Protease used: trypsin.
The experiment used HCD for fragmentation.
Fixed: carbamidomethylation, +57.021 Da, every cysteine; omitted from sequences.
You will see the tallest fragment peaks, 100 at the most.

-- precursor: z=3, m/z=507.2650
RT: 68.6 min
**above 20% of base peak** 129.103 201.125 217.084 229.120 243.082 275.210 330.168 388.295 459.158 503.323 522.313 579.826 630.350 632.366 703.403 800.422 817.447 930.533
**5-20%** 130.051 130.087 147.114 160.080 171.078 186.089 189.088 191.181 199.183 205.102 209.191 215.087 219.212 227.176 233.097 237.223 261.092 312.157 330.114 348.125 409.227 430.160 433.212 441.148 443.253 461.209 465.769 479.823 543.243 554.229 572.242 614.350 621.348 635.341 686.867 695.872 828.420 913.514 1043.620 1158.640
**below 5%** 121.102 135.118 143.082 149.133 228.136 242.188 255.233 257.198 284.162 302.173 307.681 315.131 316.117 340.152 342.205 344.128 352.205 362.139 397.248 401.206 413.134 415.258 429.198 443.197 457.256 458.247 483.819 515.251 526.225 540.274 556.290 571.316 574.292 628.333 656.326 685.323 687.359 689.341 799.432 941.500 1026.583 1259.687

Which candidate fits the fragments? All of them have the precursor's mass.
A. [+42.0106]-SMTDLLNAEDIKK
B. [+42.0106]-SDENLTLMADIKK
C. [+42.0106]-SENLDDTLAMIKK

Which one? A, [+42.0106]-SMTDLLNAEDIKK. Ion types: b and y; matched: 21 for A, 6 for B and 5 for C.

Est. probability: 99%
Interpreted peaks: {"y1": 147.114, "y2": 275.210, "y3": 388.295, "y4": 503.323, "y5": 632.366, "y6": 703.403, "y6++": 352.205, "y7": 817.447, "y7++": 409.227, "y8": 930.533, "y8++": 465.769, "y9": 1043.620, "y9++": 522.313, "y10": 1158.640, "y10++": 579.826, "y11": 1259.687, "y11++": 630.350, "y12++": 695.872, "b1": 130.051, "b2": 261.092, "b3": 362.139, "y1-H2O": 129.103, "y1-NH3": 130.087, "y2-H2O": 257.198, "y5-H2O": 614.350, "y5-H2O++": 307.681, "y7-H2O": 799.432, "y7-NH3": 800.422, "y8-NH3": 913.514, "y8-NH3++": 457.256, "y9-NH3": 1026.583, "y10-NH3++": 571.316, "y11-H2O++": 621.348, "y12-H2O++": 686.867, "y12-NH3++": 687.359, "b2-H2O": 243.082, "b3-H2O": 344.128, "b4-H2O": 459.158, "b5-H2O": 572.242, "b6-H2O": 685.323, "a2": 233.097, "int NA": 186.089, "int TD-CO": 189.088, "int LL-CO": 199.183, "int DL-CO": 201.125, "int TD": 217.084, "int LL": 227.176, "int LN": 228.136, "int DL": 229.120, "int IK": 242.188, "int TDL-H2O": 312.157, "int NAE": 315.131, "int AED": 316.117, "int MTD-H2O": 330.114, "int TDL": 330.168, "int DLL": 342.205, "int MTD": 348.125, "int AEDI": 429.198, "int NAED": 430.160, "int TDLL": 443.253, "int MTDL": 461.209}